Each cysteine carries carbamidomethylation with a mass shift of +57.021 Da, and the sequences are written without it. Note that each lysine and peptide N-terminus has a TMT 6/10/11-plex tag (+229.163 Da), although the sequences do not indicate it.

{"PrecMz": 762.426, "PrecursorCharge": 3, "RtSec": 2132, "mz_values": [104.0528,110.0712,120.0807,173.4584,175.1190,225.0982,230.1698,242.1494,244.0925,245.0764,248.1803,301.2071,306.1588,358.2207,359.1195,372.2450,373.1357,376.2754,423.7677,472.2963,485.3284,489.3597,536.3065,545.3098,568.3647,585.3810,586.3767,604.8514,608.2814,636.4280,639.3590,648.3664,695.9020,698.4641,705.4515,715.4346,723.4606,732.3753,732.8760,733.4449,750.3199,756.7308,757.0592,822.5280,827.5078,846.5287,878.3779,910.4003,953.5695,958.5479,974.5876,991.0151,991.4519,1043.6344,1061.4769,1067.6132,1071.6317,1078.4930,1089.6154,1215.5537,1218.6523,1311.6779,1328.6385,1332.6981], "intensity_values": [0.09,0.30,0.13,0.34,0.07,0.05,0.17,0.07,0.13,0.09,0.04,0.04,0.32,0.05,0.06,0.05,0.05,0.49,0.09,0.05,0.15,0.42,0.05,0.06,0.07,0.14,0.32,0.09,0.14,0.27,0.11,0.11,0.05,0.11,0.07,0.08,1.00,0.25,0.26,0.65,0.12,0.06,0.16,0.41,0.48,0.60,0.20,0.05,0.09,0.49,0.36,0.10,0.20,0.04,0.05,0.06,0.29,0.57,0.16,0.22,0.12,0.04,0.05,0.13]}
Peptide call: AALTFLQDENMVSFIK - almost certain
PTMs: only the fixed ones
Chemical formula: C99[13C]8H171N21[15N]2O29S
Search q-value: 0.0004
Ions assigned: 376.2754 y1, 489.3597 y2, 636.4280 y3, 723.4606 y4, 822.5280 y5, 953.5695 y6, 1067.6132 y7, 1311.6779 y9, 301.2071 b1, 372.2450 b2, 485.3284 b3, 586.3767 b4, 733.4449 b5, 846.5287 b6, 974.5876 b7, 1089.6154 b8, 1218.6523 b9, 1332.6981 b10, 705.4515 y4-H2O, 568.3647 b4-H2O, 715.4346 b5-H2O, 242.1494 int LQ, 244.0925 int QD, 245.0764 int DE, 359.1195 int DEN, 373.1357 int QDE, 104.0528 imm. M, 120.0807 imm. F, 230.1698 cleaved tag

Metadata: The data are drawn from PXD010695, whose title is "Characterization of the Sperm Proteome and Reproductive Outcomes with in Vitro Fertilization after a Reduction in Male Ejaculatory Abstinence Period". The sample analysed here came from Homo sapiens. The sample: material: sperm from semen; clinical group: normal. Digestion protease: trypsin. Instrument: Orbitrap Fusion; fragmentation: HCD.